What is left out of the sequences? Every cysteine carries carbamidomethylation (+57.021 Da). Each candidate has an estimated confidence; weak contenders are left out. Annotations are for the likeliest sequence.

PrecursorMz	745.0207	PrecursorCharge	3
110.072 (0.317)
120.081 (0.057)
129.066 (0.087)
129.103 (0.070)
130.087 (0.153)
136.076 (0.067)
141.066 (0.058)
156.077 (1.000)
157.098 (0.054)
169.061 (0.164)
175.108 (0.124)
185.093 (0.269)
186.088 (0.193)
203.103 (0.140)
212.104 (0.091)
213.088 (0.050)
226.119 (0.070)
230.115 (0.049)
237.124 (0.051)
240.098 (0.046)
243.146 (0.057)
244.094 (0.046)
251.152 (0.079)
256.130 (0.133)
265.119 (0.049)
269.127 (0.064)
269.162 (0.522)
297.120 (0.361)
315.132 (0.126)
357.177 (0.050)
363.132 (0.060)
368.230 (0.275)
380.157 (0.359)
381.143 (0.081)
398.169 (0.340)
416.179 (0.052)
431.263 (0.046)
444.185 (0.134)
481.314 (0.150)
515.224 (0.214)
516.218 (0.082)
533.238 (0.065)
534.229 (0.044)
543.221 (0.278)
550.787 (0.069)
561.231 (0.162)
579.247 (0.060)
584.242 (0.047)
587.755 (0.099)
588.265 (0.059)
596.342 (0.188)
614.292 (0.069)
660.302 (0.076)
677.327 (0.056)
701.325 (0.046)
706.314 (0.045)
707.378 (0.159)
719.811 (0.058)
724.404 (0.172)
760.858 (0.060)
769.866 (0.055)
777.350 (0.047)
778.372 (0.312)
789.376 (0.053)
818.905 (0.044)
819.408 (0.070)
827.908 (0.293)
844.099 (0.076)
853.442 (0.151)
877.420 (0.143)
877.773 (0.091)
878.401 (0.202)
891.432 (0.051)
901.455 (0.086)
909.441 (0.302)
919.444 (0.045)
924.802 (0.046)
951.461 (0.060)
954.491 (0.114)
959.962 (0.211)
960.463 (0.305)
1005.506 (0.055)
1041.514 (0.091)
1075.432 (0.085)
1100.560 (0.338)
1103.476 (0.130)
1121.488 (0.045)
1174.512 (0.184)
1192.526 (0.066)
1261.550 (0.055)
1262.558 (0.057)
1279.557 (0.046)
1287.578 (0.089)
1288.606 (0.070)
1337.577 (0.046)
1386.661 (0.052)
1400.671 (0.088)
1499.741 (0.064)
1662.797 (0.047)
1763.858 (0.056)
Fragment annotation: 156.08 y1, 269.16 y2, 368.23 y3, 481.31 y4, 596.34 y5, 724.40 y6, 853.44 y7, 954.49 y8, 1041.51 y9, 614.29 y11++, 778.37 y14++, 827.91 y15++, 909.44 y16++, 959.96 y17++, 315.13 b3, 416.18 b4, 579.25 b5, 891.43 b8, 1121.49 b10, 1192.53 b11, 1279.56 b12, 251.15 y2-H2O, 707.38 y6-NH3, 769.87 y14-NH3++, 818.91 y15-H2O++, 169.06 b2-H2O, 297.12 b3-H2O, 398.17 b4-H2O, 561.23 b5-H2O, 660.30 b6-H2O, 1103.48 b10-H2O, 1174.51 b11-H2O, 587.76 b11-H2O++, 1261.55 b12-H2O, 129.10 internal VG-CO, 157.10 internal VG, 186.09 internal GQ, 212.10 internal QT-H2O, 230.12 internal QT, 237.12 internal TY-CO, 244.09 internal QD, 265.12 internal TY, 357.18 internal QDI, 444.19 internal GRDD, 110.07 immonium H, 136.08 immonium Y, 819.41 y15-H2O++ isotope, 960.46 y17++ isotope, 1262.56 b12-H2O isotope
Proposed peptides: {"EGQTYVGRDDASTEQDIVLH": 0.99}
Elemental formula: C93H145N27O37 | Explained intensity: 62% | Source protein: Kinesin-like protein KIF16B (KIF16B, Q96L93) | Measured neutral mass: 2232.040 Da | Order taken from the database: E1-Q3, G7-R8

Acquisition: In terms of species, the sample is from Homo sapiens. Tandem mass spectra were obtained by HCD.